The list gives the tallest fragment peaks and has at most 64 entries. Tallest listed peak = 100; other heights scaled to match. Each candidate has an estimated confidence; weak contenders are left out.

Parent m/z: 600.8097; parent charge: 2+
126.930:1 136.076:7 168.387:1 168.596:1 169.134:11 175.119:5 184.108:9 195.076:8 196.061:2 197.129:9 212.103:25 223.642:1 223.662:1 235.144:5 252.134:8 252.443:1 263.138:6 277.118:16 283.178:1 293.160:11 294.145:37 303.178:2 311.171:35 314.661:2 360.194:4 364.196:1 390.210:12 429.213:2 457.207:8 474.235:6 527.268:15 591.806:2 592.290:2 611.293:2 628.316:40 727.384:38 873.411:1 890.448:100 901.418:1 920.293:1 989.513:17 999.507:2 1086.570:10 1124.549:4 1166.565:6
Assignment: NPVYVTHSAGR - 99%
Modifications: none
Formula: C52H81N17O16
Intensity explained: 89%
Bonds covered: 9 of 10
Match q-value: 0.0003
Source protein: Small ribosomal subunit protein uS7 domain-containing protein (BJF96_g4086, A0A2J8ECA0)
Residues: 53-63
Species: Verticillium dahliae
Residues the ladder does not order: A9-G10
Peak labels:
imm(Y): 136.08
int PV-28: 169.13
y1: 175.12
a2: 184.11
b2-17: 195.08
int PV: 197.13
b2: 212.10
int VY-28: 235.14
int VY: 263.14
a3: 283.18
b3-18: 293.16
b3-17: 294.15
y3: 303.18
b3: 311.17
y6(2+): 314.66
int PVY: 360.19
y7(2+): 364.20
y4: 390.21
b4-17: 457.21
b4: 474.24
y5: 527.27
parent-18(2+): 591.81
y6-17: 611.29
y6: 628.32
y7: 727.38
y8: 890.45
y9: 989.51
y10: 1086.57

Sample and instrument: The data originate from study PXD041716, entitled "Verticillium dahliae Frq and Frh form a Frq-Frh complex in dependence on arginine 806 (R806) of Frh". Taxon: Verticillium dahliae JR2. Sample conditions: strain: JR2; material: mycelium; medium: simulated xylem medium; time: 2 days; extract: GFP pull-down eluate. Proteolysis was carried out with trypsin. MS/MS acquired on Q Exactive HF. The software merged each recognised isotope cluster into one peak at charge 1.